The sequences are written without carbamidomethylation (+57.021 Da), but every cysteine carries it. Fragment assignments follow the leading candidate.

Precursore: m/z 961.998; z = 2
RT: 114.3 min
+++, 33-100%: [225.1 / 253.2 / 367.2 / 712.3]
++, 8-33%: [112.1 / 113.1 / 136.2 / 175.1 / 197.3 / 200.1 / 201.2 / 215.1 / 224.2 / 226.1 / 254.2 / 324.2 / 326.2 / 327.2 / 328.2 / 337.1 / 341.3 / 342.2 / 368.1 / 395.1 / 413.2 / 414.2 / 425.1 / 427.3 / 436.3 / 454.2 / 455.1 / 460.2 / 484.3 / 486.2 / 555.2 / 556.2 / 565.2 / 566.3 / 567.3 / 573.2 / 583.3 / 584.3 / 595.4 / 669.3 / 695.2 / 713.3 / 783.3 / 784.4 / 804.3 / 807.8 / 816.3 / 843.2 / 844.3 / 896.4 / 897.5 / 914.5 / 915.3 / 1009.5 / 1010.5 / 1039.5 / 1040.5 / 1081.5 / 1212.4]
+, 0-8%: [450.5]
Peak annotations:
y3: 326.2
y4: 413.2
y5: 484.3
y6: 555.2
y8: 783.3
b2: 253.2
b3: 367.2
b4: 454.2
b5: 583.3
b6: 712.3
b8: 914.5
b4-H2O: 436.3
b5-H2O: 565.2
b6-NH3: 695.2
a1: 112.1
a2: 225.1
b8-H2O or y9: 896.4
y10 or b9-H2O: 1009.5
b3 M+1: 368.1
y6 M+1: 556.2
Proposed peptide: [Delta:H(2)C(2)]-LLNSEEMALLDIAASHVA
Estimated probability: 0.90
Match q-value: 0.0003 | Neutral mass: 1921.981 Da | Order taken from the database: L1-L2, M7-A8, D11-I12, H16-A18

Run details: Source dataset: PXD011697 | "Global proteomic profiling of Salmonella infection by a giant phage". The biological source of the sample is Salmonella phage SPN3US. Sample conditions: material: cells; medium: M9CA medium with glucose. The peptides result from digestion with trypsin. Recorded on Orbitrap Fusion Lumos. Fragment m/z values are accurate only to about 0.5.